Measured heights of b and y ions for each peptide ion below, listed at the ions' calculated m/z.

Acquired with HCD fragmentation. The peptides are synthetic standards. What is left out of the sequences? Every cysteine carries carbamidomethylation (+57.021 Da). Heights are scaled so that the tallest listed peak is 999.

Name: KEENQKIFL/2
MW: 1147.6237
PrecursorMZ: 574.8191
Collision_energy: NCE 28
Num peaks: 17
132.102 49 y1
258.145 42 b2
279.170 999 y2
379.196 62 b6(2+)
387.187 71 b3
392.254 34 y3
435.738 380 b7(2+)
509.272 637 b8(2+)
520.349 70 y4
629.289 152 b5
648.408 30 y5
757.384 465 b6
762.451 43 y6
870.468 620 b7
891.493 116 y7
1017.536 34 b8
1020.536 154 y8

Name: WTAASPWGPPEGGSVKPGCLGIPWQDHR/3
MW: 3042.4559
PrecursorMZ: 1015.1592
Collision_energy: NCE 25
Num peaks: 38
175.119 98 y1
288.134 125 b2
312.178 567 y2
359.171 135 b3
371.175 19 y5(2+)
419.701 39 y6(2+)
427.205 15 y3
430.208 83 b4
517.241 145 b5
614.293 32 b6
718.349 115 y12(2+)
782.396 80 y13(2+)
800.373 41 b7
831.930 24 y14(2+)
838.395 450 y6
857.394 104 b8
875.446 27 y15(2+)
932.468 68 y17(2+)
951.480 27 y7
954.447 15 b9
996.989 24 y18(2+)
1008.501 91 y8
1045.516 94 y19(2+)
1051.500 21 b10
1094.042 696 y20(2+)
1121.585 36 y9
1122.553 512 y21(2+)
1215.592 134 y22(2+)
1264.119 999 y23(2+)
1307.635 227 y24(2+)
1309.136 139 b25(2+)
1338.637 30 y11
1343.153 81 y25(2+)
1366.650 19 b26(2+)
1378.672 143 y26(2+)
1429.196 29 y27(2+)
1435.690 237 y12
1563.785 27 y13

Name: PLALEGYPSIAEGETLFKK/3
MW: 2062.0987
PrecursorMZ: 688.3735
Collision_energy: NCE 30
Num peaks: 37
147.113 132 y1
211.144 665 b2
275.208 140 y2
282.181 733 b3
395.265 203 b4
411.740 106 y7(2+)
422.276 162 y3
476.261 105 y8(2+)
511.779 237 y9(2+)
524.308 239 b5
535.360 91 y4
568.322 85 y10(2+)
581.329 246 b6
611.838 20 y11(2+)
636.408 178 y5
660.364 999 y12(2+)
741.896 108 y13(2+)
744.393 658 b7
765.451 87 y6
770.406 303 y14(2+)
822.472 635 y7
834.928 259 y15(2+)
841.445 19 b8
891.470 205 y16(2+)
926.988 481 y17(2+)
928.477 390 b9
951.515 524 y8
983.530 140 y18(2+)
1022.552 897 y9
1041.562 66 b10
1112.599 34 b11
1135.636 142 y10
1222.668 131 y11
1241.641 16 b12
1319.721 542 y12
1482.784 15 y13
1539.805 32 y14

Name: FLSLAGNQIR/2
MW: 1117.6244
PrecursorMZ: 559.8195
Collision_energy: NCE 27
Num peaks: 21
175.119 40 y1
261.160 345 b2
288.203 25 y2
329.685 19 y6(2+)
348.192 168 b3
386.227 23 y7(2+)
416.262 26 y3
429.743 42 y8(2+)
461.276 17 b4
486.285 26 y9(2+)
530.305 44 y4
532.313 32 b5
587.326 471 y5
589.334 3 b6
658.363 578 y6
703.377 2 b7
771.447 190 y7
831.436 5 b8
858.479 999 y8
944.520 4 b9
971.563 33 y9

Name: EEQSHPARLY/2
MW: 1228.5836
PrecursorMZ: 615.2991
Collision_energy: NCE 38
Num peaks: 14
182.081 110 y1
259.092 59 b2
310.182 48 y5(2+)
378.711 35 y6(2+)
387.151 24 b3
451.266 39 y3
468.220 27 b8(2+)
474.183 13 b4
522.303 63 y4
524.762 18 b9(2+)
619.356 999 y5
756.415 188 y6
843.447 204 y7
971.506 76 y8

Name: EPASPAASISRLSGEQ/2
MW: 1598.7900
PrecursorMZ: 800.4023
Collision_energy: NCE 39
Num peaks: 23
147.076 317 y1
227.103 88 b2
276.119 18 y2
298.140 70 b3
333.140 20 y3
385.172 57 b4
420.173 40 y4
533.257 31 y5
553.262 9 b6
608.320 17 y12(2+)
624.299 7 b7
689.358 74 y6
727.368 9 b15(2+)
776.390 253 y7
889.474 162 y8
976.506 512 y9
1047.543 563 y10
1067.548 7 b11
1118.580 346 y11
1215.633 999 y12
1302.665 166 y13
1373.702 119 y14
1470.755 7 y15

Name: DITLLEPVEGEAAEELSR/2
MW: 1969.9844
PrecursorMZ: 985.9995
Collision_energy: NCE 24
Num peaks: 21
175.119 26 y1
229.118 46 b2
262.151 36 y2
330.166 159 b3
375.235 25 y3
443.250 314 b4
504.278 23 y4
556.334 252 b5
643.815 112 y12(2+)
685.377 240 b6
704.357 33 y6
708.336 45 y13(2+)
775.394 45 y7
821.420 28 y15(2+)
871.944 29 y16(2+)
961.458 101 y9
1090.501 51 y10
1189.570 23 y11
1286.622 999 y12
1415.665 290 y13
1528.749 106 y14

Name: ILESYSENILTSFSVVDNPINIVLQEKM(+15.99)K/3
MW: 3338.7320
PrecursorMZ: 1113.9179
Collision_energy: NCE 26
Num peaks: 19
147.113 144 y1
227.175 997 b2
356.218 353 b3
443.250 169 b4
606.313 160 b5
828.953 211 y14(2+)
891.497 297 y7
922.003 298 y16(2+)
936.431 239 b8
995.538 221 y17(2+)
1049.515 450 b9
1089.577 853 y19(2+)
1118.624 339 y9
1146.119 999 y20(2+)
1202.661 229 y21(2+)
1259.683 350 y22(2+)
1324.204 280 y23(2+)
1367.720 622 y24(2+)
1492.768 252 y26(2+)

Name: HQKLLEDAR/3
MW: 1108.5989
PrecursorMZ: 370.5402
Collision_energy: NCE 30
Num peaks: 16
175.119 393 y1
197.614 8 b3(2+)
246.156 999 y2
254.156 136 b4(2+)
266.125 249 b2
302.158 14 y5(2+)
310.698 40 b5(2+)
361.183 308 y3
394.220 123 b3
422.748 13 y7(2+)
432.732 34 b7(2+)
490.226 577 y4
507.304 71 b4
603.310 361 y5
620.388 11 b5
716.394 106 y6

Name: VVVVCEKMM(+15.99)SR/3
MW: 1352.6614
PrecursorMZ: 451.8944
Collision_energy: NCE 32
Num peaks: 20
175.119 217 y1
199.144 819 b2
205.097 13 y3(2+)
262.151 65 y2
298.213 58 b3
334.665 31 y5(2+)
399.186 18 y6(2+)
409.186 82 y3
479.201 999 y7(2+)
528.735 747 y8(2+)
540.227 257 y4
546.766 191 b9(2+)
578.270 594 y9(2+)
590.282 10 b10(2+)
627.804 174 y10(2+)
668.322 256 y5
686.354 11 b6
797.364 265 y6
957.395 406 y7
1056.464 86 y8

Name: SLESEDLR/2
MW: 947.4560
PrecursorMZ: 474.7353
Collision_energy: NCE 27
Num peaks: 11
175.119 44 y1
201.123 350 b2
288.203 258 y2
330.166 48 b3
403.230 66 y3
417.198 6 b4
431.219 17 y7(2+)
532.273 67 y4
619.305 460 y5
748.347 999 y6
861.431 13 y7

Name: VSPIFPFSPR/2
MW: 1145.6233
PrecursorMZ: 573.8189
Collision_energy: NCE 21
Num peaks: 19
187.108 34 b2
272.172 4 y2
284.160 6 b3
302.166 1 y5(2+)
375.700 11 y6(2+)
397.245 25 b4
432.242 1 y7(2+)
480.769 999 y8(2+)
506.272 3 y4
524.285 69 y9(2+)
544.313 48 b5
603.325 128 y5
641.366 2 b6
750.393 81 y6
788.434 1 b7
863.477 11 y7
875.466 1 b8
960.530 43 y8
1047.562 2 y9

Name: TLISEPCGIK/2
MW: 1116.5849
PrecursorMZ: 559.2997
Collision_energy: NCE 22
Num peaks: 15
147.113 22 y1
215.139 859 b2
317.218 15 y3
328.223 184 b3
415.255 33 b4
452.234 301 y8(2+)
477.249 4 y4
508.776 28 y9(2+)
544.298 33 b5
574.302 237 y5
703.344 103 y6
790.376 773 y7
903.460 999 y8
971.487 13 b9
1016.544 10 y9